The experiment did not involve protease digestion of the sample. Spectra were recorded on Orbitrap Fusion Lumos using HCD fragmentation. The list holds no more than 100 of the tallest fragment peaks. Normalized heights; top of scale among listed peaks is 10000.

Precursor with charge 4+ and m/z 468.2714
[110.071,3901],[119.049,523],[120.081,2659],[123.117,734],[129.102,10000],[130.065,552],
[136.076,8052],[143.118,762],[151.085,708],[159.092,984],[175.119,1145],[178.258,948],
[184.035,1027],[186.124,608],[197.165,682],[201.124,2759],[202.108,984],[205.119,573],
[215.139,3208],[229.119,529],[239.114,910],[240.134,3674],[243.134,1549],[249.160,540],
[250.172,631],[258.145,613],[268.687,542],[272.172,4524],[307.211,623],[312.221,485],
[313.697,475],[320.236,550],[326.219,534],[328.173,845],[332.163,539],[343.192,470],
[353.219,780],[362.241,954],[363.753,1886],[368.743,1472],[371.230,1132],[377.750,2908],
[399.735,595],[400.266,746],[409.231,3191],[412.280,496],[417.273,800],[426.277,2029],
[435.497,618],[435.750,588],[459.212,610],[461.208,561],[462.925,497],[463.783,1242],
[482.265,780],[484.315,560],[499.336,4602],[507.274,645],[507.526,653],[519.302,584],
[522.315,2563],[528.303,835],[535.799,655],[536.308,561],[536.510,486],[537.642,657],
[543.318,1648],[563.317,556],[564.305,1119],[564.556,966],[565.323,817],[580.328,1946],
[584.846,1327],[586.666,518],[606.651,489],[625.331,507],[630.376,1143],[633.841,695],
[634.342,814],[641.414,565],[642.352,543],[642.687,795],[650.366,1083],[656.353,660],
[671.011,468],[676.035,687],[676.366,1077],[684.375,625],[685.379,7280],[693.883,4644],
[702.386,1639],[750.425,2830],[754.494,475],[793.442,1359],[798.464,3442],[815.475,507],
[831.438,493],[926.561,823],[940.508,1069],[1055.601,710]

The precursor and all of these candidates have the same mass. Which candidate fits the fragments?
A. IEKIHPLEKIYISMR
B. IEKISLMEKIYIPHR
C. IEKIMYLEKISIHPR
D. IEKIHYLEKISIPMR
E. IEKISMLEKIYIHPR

E

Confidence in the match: high, 99%
Explained peaks: 175.119 y1; 272.172 y2; 409.231 y3; 205.119 y3++; 522.315 y4; 685.379 y5; 343.192 y5++; 798.464 y6; 399.735 y6++; 926.561 y7; 463.783 y7++; 1055.601 y8; 528.303 y8++; 584.846 y9++; 650.366 y10++; 693.883 y11++; 462.925 y11+++; 750.425 y12++; 543.318 y13+++; 243.134 b2; 371.230 b3; 484.315 b4; 702.386 b6; 815.475 b7; 519.302 y8-H2O++; 353.219 b3-H2O; 684.375 b6-H2O; 215.139 a2; 201.124 internal IS; 240.134 internal EK-H2O; 258.145 internal EK; 332.163 internal ISM; 461.208 internal SMLE; 110.071 imm(H); 136.076 imm(Y)